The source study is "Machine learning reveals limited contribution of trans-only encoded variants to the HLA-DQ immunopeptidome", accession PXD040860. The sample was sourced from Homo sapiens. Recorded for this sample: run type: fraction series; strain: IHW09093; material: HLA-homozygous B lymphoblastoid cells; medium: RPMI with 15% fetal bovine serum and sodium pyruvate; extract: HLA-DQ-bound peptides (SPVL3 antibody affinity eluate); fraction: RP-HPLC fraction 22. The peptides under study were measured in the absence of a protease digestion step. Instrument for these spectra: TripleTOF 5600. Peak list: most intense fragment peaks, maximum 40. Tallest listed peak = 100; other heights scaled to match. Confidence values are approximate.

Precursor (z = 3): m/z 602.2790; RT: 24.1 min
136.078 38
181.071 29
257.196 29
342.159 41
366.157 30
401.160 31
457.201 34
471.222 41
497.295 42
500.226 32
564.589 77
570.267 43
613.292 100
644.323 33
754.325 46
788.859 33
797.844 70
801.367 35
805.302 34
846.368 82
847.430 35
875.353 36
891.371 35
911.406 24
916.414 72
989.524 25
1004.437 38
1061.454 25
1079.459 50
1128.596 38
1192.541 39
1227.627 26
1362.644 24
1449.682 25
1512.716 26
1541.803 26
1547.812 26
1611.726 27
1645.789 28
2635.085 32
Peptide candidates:
1. LPSADEIYDCKVEHW (near certain, 99%)
Modified residues: none
Molecular formula: C81H117N19O26S
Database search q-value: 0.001
Protein: HLA class II histocompatibility antigen, DQ alpha 2 chain (HLA-DQA2, P01906)
Residues: 180-194
Species: Homo sapiens
Precursor neutral mass: 1803.815 Da
Peak labels:
  136.078 Imm-Y
  342.159 y2+
  564.589 y14+++
  570.267 y4+
  613.292 b6+
  754.325 y12++
  797.844 y13++
  801.367 y6+
  846.368 y14++
  1004.437 b9+
  1061.454 y8-H2O+
  1079.459 y8+
  1192.541 y9+